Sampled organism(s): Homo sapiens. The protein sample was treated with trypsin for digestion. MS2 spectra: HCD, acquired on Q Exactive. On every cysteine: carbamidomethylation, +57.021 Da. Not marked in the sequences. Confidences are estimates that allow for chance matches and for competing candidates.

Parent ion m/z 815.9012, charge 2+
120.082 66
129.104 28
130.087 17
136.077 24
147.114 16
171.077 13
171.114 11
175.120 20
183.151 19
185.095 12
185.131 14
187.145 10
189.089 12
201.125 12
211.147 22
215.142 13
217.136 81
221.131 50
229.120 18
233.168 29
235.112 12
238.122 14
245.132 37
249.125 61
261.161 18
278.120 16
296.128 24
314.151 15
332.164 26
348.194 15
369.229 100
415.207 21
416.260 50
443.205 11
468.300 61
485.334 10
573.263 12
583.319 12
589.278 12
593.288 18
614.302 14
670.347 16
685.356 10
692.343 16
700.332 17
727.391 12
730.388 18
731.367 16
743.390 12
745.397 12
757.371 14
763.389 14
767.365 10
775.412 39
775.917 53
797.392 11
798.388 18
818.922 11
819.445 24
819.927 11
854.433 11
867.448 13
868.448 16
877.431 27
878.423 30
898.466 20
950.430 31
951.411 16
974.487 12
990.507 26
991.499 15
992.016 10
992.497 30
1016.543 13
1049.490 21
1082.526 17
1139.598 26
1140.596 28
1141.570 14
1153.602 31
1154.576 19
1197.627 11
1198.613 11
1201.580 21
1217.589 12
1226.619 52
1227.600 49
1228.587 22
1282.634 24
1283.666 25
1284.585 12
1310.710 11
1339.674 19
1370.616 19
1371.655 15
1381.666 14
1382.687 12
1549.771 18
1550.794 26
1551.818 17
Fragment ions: 147.114 is y1; 950.430 is y8; 1049.490 is y9; 1370.616 is y12; 261.161 is b2; 348.194 is b3; 129.104 is y1-H2O; 130.087 is y1-NH3; 233.168 is a2; 120.082 is imm(F)
Sequence: IFSSFVSNWDEATK
ID confidence: 35%
Other contenders: something else - 65%
Precursor neutral mass: 1629.788 Da